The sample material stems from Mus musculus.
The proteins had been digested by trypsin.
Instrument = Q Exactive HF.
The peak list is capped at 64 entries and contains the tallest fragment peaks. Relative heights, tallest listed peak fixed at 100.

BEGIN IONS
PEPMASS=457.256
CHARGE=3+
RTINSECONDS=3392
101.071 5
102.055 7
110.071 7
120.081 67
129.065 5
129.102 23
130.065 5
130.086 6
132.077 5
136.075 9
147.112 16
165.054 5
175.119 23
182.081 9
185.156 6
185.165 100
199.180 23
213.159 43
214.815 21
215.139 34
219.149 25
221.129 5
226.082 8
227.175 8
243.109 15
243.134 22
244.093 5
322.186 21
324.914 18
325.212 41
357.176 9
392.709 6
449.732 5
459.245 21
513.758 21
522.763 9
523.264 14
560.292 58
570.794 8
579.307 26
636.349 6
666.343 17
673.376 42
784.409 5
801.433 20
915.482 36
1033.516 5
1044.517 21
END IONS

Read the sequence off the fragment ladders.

Converting the precursor at m/z 457.256 (3+) to neutral mass gives 1368.746 Da.

y ions read from the C-terminal end; the starting point is water plus a proton (19.018):
y1 175.119: +156.101 = R
y2 322.186: +147.067 = F
y3 459.245: +137.059 = H
y4 560.292: +101.047 = T
y5 673.376: +113.084 = L/I
y6 801.433: +128.057 = Q
y7 915.482: +114.049 = N
y8 1044.517: +129.035 = E
Delta mass, final y ion to intact peptide (MH+): 325.24 = a gap, left open

So far the sequence reads {325.24}ENQLTHFR, with masses in place of the unread parts. Each L may be isoleucine.

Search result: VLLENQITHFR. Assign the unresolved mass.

VLL weighs 325.237, for the gap of 325.24.
The peptide's calculated mass is 1368.751 Da.

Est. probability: 99%
Interpreted peaks: {"y1": 175.119, "y2": 322.186, "y3": 459.245, "y4": 560.292, "y5": 673.376, "y6": 801.433, "y7": 915.482, "y8": 1044.517, "y8++": 522.763, "y9++": 579.307, "b2": 213.159, "y6-NH3": 784.409, "y6-NH3++": 392.709, "y7-NH3++": 449.732, "y8-H2O++": 513.758, "y9-NH3++": 570.794, "a2": 185.165, "internal LL-CO": 199.180, "internal IT": 215.139, "internal EN-H2O": 226.082, "internal LL": 227.175, "internal NQ": 243.109, "internal LE": 243.134, "internal EN": 244.093, "internal LEN": 357.176, "imm(Q)": 101.071, "imm(E)": 102.055, "imm(H)": 110.071, "imm(F)": 120.081}